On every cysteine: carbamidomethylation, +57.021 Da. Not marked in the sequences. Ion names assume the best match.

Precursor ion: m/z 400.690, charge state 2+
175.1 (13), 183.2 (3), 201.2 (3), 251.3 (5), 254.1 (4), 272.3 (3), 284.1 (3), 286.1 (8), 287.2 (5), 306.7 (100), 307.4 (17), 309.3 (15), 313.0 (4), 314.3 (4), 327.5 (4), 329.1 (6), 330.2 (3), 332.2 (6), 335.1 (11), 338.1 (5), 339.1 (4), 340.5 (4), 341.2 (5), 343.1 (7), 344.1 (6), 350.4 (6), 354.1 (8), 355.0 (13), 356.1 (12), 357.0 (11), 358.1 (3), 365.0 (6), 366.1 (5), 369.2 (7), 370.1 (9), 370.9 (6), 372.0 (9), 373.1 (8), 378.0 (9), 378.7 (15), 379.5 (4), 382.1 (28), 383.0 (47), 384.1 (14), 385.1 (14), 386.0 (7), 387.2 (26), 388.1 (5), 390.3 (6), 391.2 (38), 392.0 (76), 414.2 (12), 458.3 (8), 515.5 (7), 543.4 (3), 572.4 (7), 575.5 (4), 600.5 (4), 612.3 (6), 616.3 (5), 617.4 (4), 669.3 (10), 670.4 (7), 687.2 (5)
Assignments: 175.1 is y1, 387.2 is y3, 458.3 is y4, 612.3 is y6, 306.7 is y6^2+, 669.3 is y7, 335.1 is y7^2+, 286.1 is b3, 343.1 is b4, 414.2 is b5, 369.2 is y3-H2O, 370.1 is y3-NH3, 392.0 is prec-H2O^2+, 388.1 is y3 isotope
Suggested sequence: MGPGAPDR - 0.99
Mods: none
Molecular formula: C32H53N11O11S
Theoretical neutral mass: 799.3647 Da
Share of listed intensity explained: 41%
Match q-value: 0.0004
Organism: Myxococcus xanthus
Stretches of unproven order: P6-D7

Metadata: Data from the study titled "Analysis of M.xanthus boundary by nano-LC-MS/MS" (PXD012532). The sample was taken from Myxococcus xanthus DK 1622. Proteins were subjected to digestion with trypsin. The spectra come from LTQ Orbitrap Velos, and fragmentation was by CID. MS2 resolution: low (0.5 m/z tolerance).